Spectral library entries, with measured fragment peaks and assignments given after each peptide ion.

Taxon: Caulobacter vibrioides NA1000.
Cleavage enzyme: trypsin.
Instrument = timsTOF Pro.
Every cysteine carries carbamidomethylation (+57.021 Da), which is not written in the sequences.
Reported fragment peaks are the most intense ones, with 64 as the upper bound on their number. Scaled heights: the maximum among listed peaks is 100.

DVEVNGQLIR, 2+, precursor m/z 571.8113
1) 215.102 <5> b(2)
2) 229.121 <4>
3) 240.136 <3>
4) 286.141 <3>
5) 288.206 <3> y(2)
6) 312.676 <2>
7) 325.154 <3>
8) 333.191 <3>
9) 344.143 <24> b(3)
10) 345.139 <5>
11) 359.117 <2>
12) 401.282 <6> y(3)
13) 402.292 <3>
14) 415.206 <3>
15) 415.219 <3>
16) 440.184 <3>
17) 467.238 <3>
18) 471.284 <2>
19) 477.202 <3>
20) 496.785 <2>
21) 499.231 <2>
22) 510.230 <4>
23) 510.789 <3>
24) 512.332 <3>
25) 527.178 <4>
26) 529.349 <7> y(4)
27) 534.164 <3>
28) 542.755 <3>
29) 586.367 <34> y(5)
30) 596.344 <2>
31) 596.369 <5>
32) 683.386 <8> y(6)-NH3
33) 685.363 <3>
34) 700.411 <100> y(6)
35) 702.392 <4>
36) 711.312 <5>
37) 711.380 <4>
38) 754.405 <3>
39) 772.323 <4>
40) 782.448 <2> y(7)-NH3
41) 783.452 <3>
42) 798.339 <4>
43) 799.476 <63> y(7)
44) 800.373 <4>
45) 810.441 <3>
46) 826.335 <3>
47) 827.381 <4>
48) 843.363 <12>
49) 845.398 <3>
50) 856.360 <3>
51) 894.495 <2>
52) 896.400 <6>
53) 910.528 <6>
54) 913.480 <7>
55) 914.403 <5>
56) 928.487 <3>
57) 928.521 <51> y(8)
58) 939.495 <4>
59) 954.412 <4>
60) 971.419 <12>
61) 998.523 <3>
62) 1037.577 <2>
63) 1042.460 <6>
64) 1043.459 <8>
Estimated probability: 0.99

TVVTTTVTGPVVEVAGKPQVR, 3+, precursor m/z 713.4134
1) 201.123 <4> b(2)
2) 268.128 <10>
3) 282.177 <5>
4) 284.159 <10>
5) 286.138 <13>
6) 300.192 <15> b(3)
7) 327.203 <8>
8) 353.222 <5> int(GPVV)
9) 355.198 <7> int(VTGP)
10) 358.192 <6>
11) 367.200 <8>
12) 383.228 <10> b(4)-H2O
13) 385.209 <20>
14) 401.241 <17> b(4)
15) 403.218 <16> int(VTTT)
16) 425.242 <6> int(PVVE)
17) 426.271 <6>
18) 454.268 <10>
19) 466.267 <10>
20) 468.243 <9>
21) 474.293 <4> a(5)
22) 484.277 <16> b(5)-H2O
23) 486.254 <4>
24) 499.299 <47> y(4)
25) 502.288 <7> b(5)
26) 504.267 <7>
27) 549.305 <8>
28) 567.315 <19>
29) 581.332 <8>
30) 583.309 <5>
31) 585.324 <16> b(6)-H2O
32) 603.332 <8> b(6)
33) 627.396 <8> y(5)
34) 684.415 <22> y(6)
35) 709.402 <5>
36) 738.413 <5>
37) 753.416 <4>
38) 755.453 <40> y(7)
39) 819.474 <21>
40) 854.521 <22> y(8)
41) 910.013 <4>
42) 922.033 <8>
43) 951.545 <6>
44) 983.565 <40> y(9)
45) 1082.634 <28> y(10)
46) 1182.704 <5>
47) 1278.756 <47> y(12)
48) 1335.779 <69> y(13)
49) 1426.700 <4>
50) 1436.825 <100> y(14)
51) 1535.894 <46> y(15)
52) 1618.927 <7> y(16)-H2O
53) 1636.941 <39> y(16)
54) 1701.959 <6>
55) 1737.995 <42> y(17)
56) 1803.016 <22>
57) 1821.021 <9> y(18)-H2O
58) 1839.036 <73> y(18)
59) 1902.088 <10>
60) 1919.136 <15>
61) 1920.089 <6> y(19)-H2O
62) 1938.109 <40> y(19)
63) 2000.147 <6>
64) 2102.196 <14>
Estimated probability: 0.99

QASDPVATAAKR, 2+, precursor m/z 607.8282
1) 243.179 <11>
2) 296.089 <9>
3) 304.218 <15>
4) 312.136 <8>
5) 321.113 <6>
6) 367.124 <23>
7) 370.209 <10>
8) 384.153 <21> b(4)-H2O
9) 385.131 <10> b(4)-NH3
10) 402.163 <5> b(4)
11) 418.243 <5>
12) 425.157 <5>
13) 446.292 <7>
14) 465.728 <12>
15) 473.780 <8>
16) 481.755 <7>
17) 482.186 <7> b(5)-NH3
18) 482.218 <8>
19) 509.652 <13>
20) 515.330 <10>
21) 536.256 <6>
22) 546.334 <30> y(5)
23) 557.254 <6>
24) 560.275 <7>
25) 564.255 <4>
26) 575.274 <8>
27) 581.253 <6> b(6)-NH3
28) 583.129 <3>
29) 598.641 <5>
30) 598.826 <14> precursor-H2O^2
31) 599.192 <2>
32) 599.283 <12>
33) 599.321 <64> precursor-NH3^2
34) 599.812 <5>
35) 600.305 <11>
36) 600.351 <7> y(6)-NH3
37) 617.345 <8>
38) 617.360 <6>
39) 617.376 <20> y(6)
40) 646.321 <7>
41) 652.289 <4> b(7)-NH3
42) 663.528 <7>
43) 677.322 <5>
44) 689.252 <5>
45) 698.441 <4> y(7)-H2O
46) 716.443 <14> y(7)
47) 774.394 <5>
48) 789.338 <6>
49) 802.365 <4>
50) 813.493 <100> y(8)
51) 868.581 <3>
52) 873.409 <5>
53) 894.544 <7>
54) 904.447 <5>
55) 927.485 <6>
56) 928.527 <12> y(9)
57) 937.407 <7>
58) 997.537 <7> y(10)-H2O
59) 999.539 <4>
60) 1000.140 <4>
61) 1013.551 <3>
62) 1015.558 <42> y(10)
63) 1017.553 <5>
64) 1214.648 <74> precursor
Estimated probability: 0.99